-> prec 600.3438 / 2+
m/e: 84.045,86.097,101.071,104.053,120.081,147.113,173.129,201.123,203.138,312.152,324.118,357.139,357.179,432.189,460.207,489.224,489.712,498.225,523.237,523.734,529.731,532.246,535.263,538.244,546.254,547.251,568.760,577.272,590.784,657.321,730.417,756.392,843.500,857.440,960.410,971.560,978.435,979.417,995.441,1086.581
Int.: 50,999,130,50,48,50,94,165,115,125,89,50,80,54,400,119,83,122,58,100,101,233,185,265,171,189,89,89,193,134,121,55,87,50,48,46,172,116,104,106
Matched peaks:
mz,ion
147.113,y1
730.417,y6
843.500,y7
971.560,y8
1086.581,y9
357.179,b3
201.123,a2
84.045,immonium Q-NH3
86.097,immonium L/I
101.071,immonium Q
First choice: IDQLLNLGWK [secure]
Modifications: none
Calculated mass: 1198.6710 Da
Error: +1.7 ppm
Matched intensity: 33%
Protein match: NAD(P)H-quinone oxidoreductase subunit 1 (ndhA, P26522)
Organism: Synechocystis sp.
Observed mass: 1198.673 Da

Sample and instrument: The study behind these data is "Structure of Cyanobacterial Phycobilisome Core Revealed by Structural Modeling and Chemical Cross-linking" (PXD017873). Derived from Synechocystis sp. PCC 6803 substr. GT-S. Recorded for this sample: treatment: BS3 chemical cross-linking. Digestion: trypsin. MS instrument: Q Exactive HF.